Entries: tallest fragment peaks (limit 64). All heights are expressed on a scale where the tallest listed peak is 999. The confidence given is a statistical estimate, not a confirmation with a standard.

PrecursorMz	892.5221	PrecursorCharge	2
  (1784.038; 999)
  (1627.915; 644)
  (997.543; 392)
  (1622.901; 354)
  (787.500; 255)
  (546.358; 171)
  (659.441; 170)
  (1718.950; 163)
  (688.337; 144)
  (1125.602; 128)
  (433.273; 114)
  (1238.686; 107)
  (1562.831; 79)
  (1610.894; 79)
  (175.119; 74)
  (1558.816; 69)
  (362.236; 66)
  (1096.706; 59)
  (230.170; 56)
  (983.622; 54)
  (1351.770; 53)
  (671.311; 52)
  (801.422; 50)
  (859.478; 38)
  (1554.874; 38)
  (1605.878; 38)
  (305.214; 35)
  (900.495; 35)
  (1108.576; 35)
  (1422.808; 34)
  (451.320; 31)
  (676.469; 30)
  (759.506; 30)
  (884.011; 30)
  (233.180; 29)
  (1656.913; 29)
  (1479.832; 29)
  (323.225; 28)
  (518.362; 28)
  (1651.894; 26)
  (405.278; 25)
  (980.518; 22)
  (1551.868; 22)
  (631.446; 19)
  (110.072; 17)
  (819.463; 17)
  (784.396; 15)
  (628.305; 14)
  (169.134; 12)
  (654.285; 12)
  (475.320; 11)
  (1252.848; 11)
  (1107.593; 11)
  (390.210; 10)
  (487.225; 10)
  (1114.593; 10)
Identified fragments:
175.119,y1
390.210,y3
688.337,y6
801.422,y7
900.495,y8
997.543,y9
1125.602,y10
1238.686,y11
1351.770,y12
1422.808,y13
362.236,b1
433.273,b2
546.358,b3
659.441,b4
787.500,b5
983.622,b7
1096.706,b8
487.225,y4-NH3
671.311,y6-NH3
784.396,y7-NH3
980.518,y9-NH3
1107.593,y10-H2O
1108.576,y10-NH3
405.278,a2
518.362,a3
631.446,a4
759.506,a5
884.011,parent-NH3^2+
1784.038,parent
305.214,cleaved tag
ID: (+304.21)-GALLQPVLPSNSQR
How sure: high, 99%
Alternatives: none close
Modifications: a TMTpro tag on the N-terminus | Precursor error: +1.1 ppm | Matched intensity: 63% | Backbone bonds with an ion: 10 of 13 | Species: Python bivittatus | Precursor neutral mass: 1783.030 Da

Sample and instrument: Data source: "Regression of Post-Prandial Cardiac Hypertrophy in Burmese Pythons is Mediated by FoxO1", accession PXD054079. This one is from Python bivittatus. Sample details: material: heart ventricle tissue; mixed: pooled feeding timepoints (TMT multiplex). Proteolysis was carried out with trypsin. MS used: Q Exactive HF-X. Where isotope peaks gave a fragment's charge, it was converted to its singly charged m/z.